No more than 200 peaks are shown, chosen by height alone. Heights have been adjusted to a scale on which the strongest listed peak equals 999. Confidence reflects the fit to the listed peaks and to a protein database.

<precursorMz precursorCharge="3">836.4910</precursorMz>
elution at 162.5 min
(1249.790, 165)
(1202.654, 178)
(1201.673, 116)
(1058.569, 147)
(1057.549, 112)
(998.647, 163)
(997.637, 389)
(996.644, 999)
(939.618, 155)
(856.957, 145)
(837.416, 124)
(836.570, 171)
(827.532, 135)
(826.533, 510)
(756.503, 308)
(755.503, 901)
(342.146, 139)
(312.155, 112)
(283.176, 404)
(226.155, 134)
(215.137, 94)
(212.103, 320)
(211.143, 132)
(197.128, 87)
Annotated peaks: 755.503 y7, 826.533 y8 +A, 939.618 y9 +L, 996.644 y10 +G, 1249.790 y13 +PGV, 1201.673 b10, 211.143 PL internal, 212.103 GPG internal, 226.155 KP internal, 756.503 y7 iso1, 827.532 y8 iso1
Hits:
- EFLNKPM(ox)ILVGPGVGLAPLLSVVK, 0.90
Molecular formula: C118H199N27O30S | Monoisotopic mass: 2506.4597 Da | Precursor mass error: -3.4 ppm | Protein match: NADPH-dependent diflavin oxidoreductase 1 (TAH18, Q12181) | Location: 473-496 | Measured neutral mass: 2506.451 Da

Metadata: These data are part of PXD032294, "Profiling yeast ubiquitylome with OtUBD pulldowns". The material is from Saccharomyces cerevisiae. Conditions of this sample: material: whole cell lysate, affinity pulldown eluate; medium: YPD; time: mid-exponential phase. Digestion was done with trypsin. Analysis was carried out on Q Exactive.